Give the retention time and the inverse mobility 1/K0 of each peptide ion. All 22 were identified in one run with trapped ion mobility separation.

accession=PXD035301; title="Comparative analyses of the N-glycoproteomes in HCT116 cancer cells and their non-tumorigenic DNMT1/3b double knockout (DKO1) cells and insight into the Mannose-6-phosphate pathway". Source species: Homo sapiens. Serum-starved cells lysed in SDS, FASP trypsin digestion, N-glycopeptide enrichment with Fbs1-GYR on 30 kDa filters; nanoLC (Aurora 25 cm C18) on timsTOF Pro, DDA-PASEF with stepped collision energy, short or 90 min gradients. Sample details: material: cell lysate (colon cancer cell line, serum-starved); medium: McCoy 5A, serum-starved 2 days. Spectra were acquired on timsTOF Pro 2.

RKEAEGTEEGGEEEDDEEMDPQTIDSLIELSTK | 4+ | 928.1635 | 41.3 min | 0.906
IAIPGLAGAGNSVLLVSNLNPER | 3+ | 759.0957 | 49.0 min | 1.002
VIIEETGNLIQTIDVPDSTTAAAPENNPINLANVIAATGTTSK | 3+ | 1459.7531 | 50.4 min | 1.300
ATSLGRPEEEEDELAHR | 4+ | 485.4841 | 16.6 min | 0.786
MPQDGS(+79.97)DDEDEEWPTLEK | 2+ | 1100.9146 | 35.1 min | 1.180
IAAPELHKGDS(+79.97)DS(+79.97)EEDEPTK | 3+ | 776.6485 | 18.9 min | 0.880
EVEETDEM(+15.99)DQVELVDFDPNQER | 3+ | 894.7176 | 36.6 min | 1.070
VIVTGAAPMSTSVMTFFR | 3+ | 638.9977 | 47.4 min | 0.882
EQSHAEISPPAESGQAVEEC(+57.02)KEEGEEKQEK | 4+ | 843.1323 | 15.3 min | 1.030
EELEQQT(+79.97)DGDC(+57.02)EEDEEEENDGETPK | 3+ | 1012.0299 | 20.1 min | 1.044
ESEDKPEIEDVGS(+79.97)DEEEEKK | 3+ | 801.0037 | 16.3 min | 0.943
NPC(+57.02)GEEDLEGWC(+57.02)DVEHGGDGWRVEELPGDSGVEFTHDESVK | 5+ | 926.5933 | 39.0 min | 1.096
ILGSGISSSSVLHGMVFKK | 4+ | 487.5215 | 31.8 min | 0.812
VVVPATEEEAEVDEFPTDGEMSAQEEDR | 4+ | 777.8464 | 36.7 min | 1.009
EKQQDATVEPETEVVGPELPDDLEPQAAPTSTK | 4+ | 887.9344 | 36.2 min | 1.031
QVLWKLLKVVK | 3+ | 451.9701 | 32.0 min | 0.736
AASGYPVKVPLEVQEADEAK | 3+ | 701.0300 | 29.1 min | 0.811
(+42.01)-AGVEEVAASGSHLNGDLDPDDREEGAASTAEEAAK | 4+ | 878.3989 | 33.2 min | 1.090
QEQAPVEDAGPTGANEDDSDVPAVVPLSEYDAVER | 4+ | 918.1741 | 41.1 min | 1.060
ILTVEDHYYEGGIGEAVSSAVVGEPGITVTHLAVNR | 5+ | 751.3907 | 44.1 min | 1.016
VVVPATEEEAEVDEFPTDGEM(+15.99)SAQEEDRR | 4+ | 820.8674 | 31.1 min | 1.006
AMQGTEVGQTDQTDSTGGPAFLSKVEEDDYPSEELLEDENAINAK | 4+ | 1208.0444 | 44.5 min | 1.180